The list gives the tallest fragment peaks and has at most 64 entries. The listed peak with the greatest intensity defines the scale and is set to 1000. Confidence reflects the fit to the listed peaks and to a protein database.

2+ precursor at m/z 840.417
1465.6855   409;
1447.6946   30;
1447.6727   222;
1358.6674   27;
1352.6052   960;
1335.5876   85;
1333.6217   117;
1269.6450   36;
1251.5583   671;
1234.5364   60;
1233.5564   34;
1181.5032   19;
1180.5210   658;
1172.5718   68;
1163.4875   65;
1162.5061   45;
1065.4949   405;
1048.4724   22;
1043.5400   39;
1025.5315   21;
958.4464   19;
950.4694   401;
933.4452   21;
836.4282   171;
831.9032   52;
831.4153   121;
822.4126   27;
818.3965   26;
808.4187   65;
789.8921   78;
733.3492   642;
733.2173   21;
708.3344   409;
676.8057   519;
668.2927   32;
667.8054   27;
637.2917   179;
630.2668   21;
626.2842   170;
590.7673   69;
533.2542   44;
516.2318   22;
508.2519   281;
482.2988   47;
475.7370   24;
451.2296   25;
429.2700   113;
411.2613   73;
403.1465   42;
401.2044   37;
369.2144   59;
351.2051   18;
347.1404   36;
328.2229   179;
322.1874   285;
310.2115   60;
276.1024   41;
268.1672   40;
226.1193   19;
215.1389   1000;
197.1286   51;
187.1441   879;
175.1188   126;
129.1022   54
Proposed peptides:
1. TLLTADDNKAEGEFR (confidence 99%)
PTMs: none; Bonds covered: 14 of 14; From protein: Phosphoribosylformylglycinamidine synthase (SMACR_03769, A0A8S8ZIR4); Location: 398-412; Organism: Sordaria macrospora; Precursor neutral mass: 1678.819 Da; Order not shown by the fragments: none
Interpreted peaks: 175.1188 y1+ | 187.1441 a2+ | 197.1286 b2-H2O+ | 215.1389 b2+ | 310.2115 b3-H2O+ | 322.1874 y2+ | 328.2229 b3+ | 401.2044 internal LTAD | 403.1465 internal TADD | 411.2613 b4-H2O+ | 429.2700 b4+ | 451.2296 y3+ | 475.7370 y8++ | 482.2988 b5-H2O+ | 508.2519 y4+ | 533.2542 y9++ | 590.7673 y10++ | 626.2842 y11++ | 637.2917 y5+ | 667.8054 y12-H2O++ | 668.2927 y12-NH3++ | 676.8057 y12++ | 708.3344 y6+ | 733.3492 y13++ | 789.8921 y14++ | 831.4153 parent-H2O++ | 831.9032 parent-NH3++ | 836.4282 y7+ | 933.4452 y8-NH3+ | 950.4694 y8+ | 1025.5315 b10-H2O+ | 1043.5400 b10+ | 1048.4724 y9-NH3+ | 1065.4949 y9+ | 1162.5061 y10-H2O+ | 1163.4875 y10-NH3+ | 1172.5718 b11+ | 1180.5210 y10+ | 1233.5564 y11-H2O+ | 1234.5364 y11-NH3+ | 1251.5583 y11+ | 1335.5876 y12-NH3+ | 1352.6052 y12+ | 1447.6727 y13-H2O+ | 1465.6855 y13+

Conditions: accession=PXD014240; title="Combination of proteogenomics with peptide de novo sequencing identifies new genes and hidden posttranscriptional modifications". The material is from Sordaria macrospora. Recorded for this sample: strain: R19027 (wild type); genotype: wild type; genome: PRJNA391581; material: mycelium; time: 7 days; medium: BMM liquid medium; method: trypsin digestion, pH 8. Protease used: trypsin.